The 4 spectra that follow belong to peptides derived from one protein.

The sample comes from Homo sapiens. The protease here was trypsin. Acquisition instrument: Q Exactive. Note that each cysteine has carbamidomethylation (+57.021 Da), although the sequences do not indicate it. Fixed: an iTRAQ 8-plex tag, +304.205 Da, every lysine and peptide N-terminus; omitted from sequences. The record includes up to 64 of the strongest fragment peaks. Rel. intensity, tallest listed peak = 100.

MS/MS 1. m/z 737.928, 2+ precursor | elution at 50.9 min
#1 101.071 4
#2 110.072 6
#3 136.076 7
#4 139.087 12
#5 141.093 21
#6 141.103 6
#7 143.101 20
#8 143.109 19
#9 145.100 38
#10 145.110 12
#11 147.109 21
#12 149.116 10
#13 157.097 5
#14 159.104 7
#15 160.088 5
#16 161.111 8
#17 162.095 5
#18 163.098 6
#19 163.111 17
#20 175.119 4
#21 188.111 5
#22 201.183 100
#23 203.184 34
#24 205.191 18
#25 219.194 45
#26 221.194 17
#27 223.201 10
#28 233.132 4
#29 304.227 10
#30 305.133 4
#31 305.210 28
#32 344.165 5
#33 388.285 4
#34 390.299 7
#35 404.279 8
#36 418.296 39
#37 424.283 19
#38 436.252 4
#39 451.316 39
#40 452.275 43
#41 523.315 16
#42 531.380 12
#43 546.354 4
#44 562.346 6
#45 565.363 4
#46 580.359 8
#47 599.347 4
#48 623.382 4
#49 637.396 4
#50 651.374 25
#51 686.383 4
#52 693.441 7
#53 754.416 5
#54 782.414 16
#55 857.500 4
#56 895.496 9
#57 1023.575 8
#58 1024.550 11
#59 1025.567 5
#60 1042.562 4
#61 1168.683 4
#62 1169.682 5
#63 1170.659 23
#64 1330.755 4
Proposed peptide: FAQMLEK
Confidence in the match: confident
Fragment assignments: 451.316 = y1, 580.359 = y2, 693.441 = y3, 1023.575 = y6, 452.275 = b1, 523.315 = b2, 651.374 = b3, 782.414 = b4, 895.496 = b5, 562.346 = y2-H2O, 424.283 = a1, 623.382 = a3, 754.416 = a4, 101.071 = imm Q, 305.210 = whole tag

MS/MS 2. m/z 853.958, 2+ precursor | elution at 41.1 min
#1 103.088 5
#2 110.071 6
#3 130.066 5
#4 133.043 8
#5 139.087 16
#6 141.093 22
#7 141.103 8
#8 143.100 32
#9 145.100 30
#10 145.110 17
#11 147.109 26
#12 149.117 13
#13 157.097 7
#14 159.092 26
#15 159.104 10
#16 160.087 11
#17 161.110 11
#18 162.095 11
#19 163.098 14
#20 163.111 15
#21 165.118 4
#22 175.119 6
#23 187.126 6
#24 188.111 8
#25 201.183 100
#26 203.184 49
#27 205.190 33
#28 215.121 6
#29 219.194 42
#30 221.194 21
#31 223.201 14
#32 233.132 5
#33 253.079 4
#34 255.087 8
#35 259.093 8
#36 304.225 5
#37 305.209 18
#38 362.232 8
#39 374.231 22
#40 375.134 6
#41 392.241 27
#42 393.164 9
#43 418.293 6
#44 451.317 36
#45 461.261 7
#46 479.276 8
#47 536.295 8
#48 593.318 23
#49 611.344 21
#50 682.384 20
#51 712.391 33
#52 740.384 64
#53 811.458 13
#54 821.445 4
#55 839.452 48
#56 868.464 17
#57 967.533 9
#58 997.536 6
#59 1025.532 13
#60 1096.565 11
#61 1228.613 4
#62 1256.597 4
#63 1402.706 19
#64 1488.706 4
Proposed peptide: SSGGFVWACK
Confidence in the match: confident
Fragment assignments: 451.317 = y1, 611.344 = y2, 682.384 = y3, 868.464 = y4, 967.533 = y5, 392.241 = b1, 479.276 = b2, 536.295 = b3, 593.318 = b4, 740.384 = b5, 839.452 = b6, 1025.532 = b7, 1096.565 = b8, 1256.597 = b9, 461.261 = b2-H2O, 821.445 = b6-H2O, 712.391 = a5, 811.458 = a6, 997.536 = a7, 133.043 = imm C(cam), 159.092 = imm W, 305.209 = whole tag

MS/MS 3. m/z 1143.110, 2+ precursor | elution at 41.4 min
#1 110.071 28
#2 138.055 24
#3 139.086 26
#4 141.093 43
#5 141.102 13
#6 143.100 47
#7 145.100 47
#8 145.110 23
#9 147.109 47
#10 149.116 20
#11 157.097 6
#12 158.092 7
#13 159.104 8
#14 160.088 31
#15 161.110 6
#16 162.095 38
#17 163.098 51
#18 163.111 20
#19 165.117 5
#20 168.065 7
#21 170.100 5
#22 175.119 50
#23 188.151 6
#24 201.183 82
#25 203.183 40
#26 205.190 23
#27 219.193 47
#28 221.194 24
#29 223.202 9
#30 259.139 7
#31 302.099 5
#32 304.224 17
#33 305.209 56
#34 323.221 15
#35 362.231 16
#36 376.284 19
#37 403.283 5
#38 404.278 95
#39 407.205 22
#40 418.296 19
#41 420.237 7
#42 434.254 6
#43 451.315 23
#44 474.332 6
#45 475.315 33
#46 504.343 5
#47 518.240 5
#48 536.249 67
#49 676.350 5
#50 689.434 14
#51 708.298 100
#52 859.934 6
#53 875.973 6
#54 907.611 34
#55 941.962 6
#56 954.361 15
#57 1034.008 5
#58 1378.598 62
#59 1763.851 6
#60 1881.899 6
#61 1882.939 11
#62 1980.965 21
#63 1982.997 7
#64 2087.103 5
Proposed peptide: VAKPVVEMDGDEMTR
Confidence in the match: confident
Fragment assignments: 175.119 = y1, 407.205 = y3, 536.249 = y4, 708.298 = y6, 954.361 = y8, 1378.598 = y12, 1881.899 = y14, 404.278 = b1, 475.315 = b2, 907.611 = b3, 158.092 = y1-NH3, 259.139 = y2-NH3, 518.240 = y4-H2O, 376.284 = a1, 302.099 = int. GDE, 305.209 = whole tag

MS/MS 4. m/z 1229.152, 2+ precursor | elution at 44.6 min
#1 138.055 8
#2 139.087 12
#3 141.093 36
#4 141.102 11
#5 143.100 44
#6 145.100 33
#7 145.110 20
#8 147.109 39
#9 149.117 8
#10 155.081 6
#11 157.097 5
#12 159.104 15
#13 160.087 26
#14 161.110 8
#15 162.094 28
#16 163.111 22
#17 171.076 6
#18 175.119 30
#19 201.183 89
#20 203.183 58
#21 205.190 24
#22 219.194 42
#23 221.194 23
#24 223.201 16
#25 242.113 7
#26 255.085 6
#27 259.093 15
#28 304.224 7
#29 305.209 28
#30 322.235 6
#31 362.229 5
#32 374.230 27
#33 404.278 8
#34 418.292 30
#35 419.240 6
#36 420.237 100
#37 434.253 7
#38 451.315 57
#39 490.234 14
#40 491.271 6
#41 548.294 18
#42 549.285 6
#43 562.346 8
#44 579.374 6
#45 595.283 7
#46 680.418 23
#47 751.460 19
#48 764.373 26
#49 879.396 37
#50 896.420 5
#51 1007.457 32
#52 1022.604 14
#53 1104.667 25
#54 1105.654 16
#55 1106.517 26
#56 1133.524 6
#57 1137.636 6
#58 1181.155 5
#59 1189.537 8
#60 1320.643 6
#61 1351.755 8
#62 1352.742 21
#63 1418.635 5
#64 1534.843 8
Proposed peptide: DQTDDQVTIDSALATQK
Confidence in the match: confident
Fragment assignments: 451.315 = y1, 579.374 = y2, 680.418 = y3, 751.460 = y4, 1022.604 = y7, 1137.636 = y8, 1351.755 = y10, 420.237 = b1, 548.294 = b2, 764.373 = b4, 879.396 = b5, 1007.457 = b6, 1106.517 = b7, 1320.643 = b9, 562.346 = y2-NH3, 1189.537 = b8-H2O, 1418.635 = b10-NH3, 305.209 = whole tag

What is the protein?
Isocitrate dehydrogenase [NADP], mitochondrial (IDH2, P48735).

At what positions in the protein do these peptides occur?
VAKPVVEMDGDEMTR (46-60), DQTDDQVTIDSALATQK (90-106), SSGGFVWACK (300-309), FAQMLEK (394-400).

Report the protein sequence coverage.
covered=49; length=452 residues; coverage=11%